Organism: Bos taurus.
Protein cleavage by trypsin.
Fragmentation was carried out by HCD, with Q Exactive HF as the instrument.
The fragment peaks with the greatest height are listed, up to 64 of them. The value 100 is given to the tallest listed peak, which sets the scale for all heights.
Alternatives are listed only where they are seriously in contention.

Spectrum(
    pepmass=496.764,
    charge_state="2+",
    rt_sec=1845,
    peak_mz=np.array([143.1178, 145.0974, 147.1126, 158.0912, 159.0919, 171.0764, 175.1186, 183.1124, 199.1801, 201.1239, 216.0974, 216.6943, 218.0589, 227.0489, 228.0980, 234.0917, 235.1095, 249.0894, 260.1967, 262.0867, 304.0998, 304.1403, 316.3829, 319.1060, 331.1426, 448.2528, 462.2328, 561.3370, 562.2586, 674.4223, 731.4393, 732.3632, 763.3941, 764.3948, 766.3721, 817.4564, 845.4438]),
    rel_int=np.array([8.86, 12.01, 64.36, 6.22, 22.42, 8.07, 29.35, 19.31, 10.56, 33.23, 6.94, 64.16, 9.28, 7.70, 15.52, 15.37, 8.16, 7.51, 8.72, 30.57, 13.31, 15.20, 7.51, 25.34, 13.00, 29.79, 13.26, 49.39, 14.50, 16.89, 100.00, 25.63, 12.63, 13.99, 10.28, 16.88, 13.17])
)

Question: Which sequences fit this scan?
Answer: TC[+57.0215]GLISSVR - 0.99

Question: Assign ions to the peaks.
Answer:
| m/z | ion |
|---|---|
| 175.1186 | y1 |
| 448.2528 | y4 |
| 561.3370 | y5 |
| 674.4223 | y6 |
| 731.4393 | y7 |
| 262.0867 | b2 |
| 319.1060 | b3 |
| 158.0912 | y1-17 |
| 234.0917 | a2 |
| 331.1426 | internal-C[+57.0215]GL |